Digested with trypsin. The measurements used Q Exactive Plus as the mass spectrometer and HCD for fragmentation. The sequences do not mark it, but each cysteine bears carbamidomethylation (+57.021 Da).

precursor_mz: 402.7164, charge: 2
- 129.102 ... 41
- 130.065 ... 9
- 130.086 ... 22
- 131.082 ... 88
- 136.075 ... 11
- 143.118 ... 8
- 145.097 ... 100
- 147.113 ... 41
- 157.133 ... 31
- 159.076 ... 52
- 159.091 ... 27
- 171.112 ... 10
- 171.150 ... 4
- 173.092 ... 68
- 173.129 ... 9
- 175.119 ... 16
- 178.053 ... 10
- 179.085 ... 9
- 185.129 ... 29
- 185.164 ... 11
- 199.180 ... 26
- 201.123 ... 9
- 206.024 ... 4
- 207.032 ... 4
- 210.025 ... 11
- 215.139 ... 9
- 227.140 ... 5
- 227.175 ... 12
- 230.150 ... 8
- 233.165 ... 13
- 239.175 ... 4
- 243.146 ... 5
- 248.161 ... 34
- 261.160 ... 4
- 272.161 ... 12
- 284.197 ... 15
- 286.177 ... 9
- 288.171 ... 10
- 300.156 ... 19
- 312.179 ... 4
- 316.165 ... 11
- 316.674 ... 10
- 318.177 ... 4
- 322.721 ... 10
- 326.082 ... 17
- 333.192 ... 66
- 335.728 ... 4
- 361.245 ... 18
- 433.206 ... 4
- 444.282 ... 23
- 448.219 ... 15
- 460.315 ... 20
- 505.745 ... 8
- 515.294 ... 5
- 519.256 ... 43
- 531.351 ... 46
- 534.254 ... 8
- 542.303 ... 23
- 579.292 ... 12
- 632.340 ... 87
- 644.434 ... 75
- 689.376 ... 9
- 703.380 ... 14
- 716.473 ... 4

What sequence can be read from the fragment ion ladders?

Since the precursor at m/z 402.7164 has charge 2+, its neutral mass is 803.418 Da.

y ladder from the C-terminus, baseline water + proton = 19.018:
y1 147.113: +128.095 = K
y2 333.192: +186.079 = W
y3 448.219: +115.027 = D
y4 519.256: +71.037 = A
y5 632.340: +113.084 = L/I
y6 703.380: +71.040 = A
Spacing between the final y ion and MH+: 101.05 = T

Series: b; read from: N-terminus; start: a proton (1.007):
b2 173.092: +172.085 = a gap that fits A + T (order open)
b3 286.177: +113.085 = L/I

Calculated mass 803.418 Da; matched peptide TAIADWK. Caveat: nothing in these steps tells L from I.

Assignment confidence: 0.99
Marked peaks: 129.102 (y1-H2O) | 130.086 (y1-NH3) | 145.097 (a2) | 147.113 (y1) | 159.091 (W immonium) | 173.092 (b2) | 286.177 (b3) | 300.156 (int. IAD) | 316.165 (y2-NH3) | 316.674 (y5++) | 333.192 (y2) | 448.219 (y3) | 519.256 (y4) | 632.340 (y5) | 703.380 (y6)
Looks chimeric with: SALAVITK (2+, m/z 401.76): 159.076 (b2) | 248.161 (y2) | 272.161 (b3) | 361.245 (y3) | 460.315 (y4) | 531.351 (y5) | 644.434 (y6)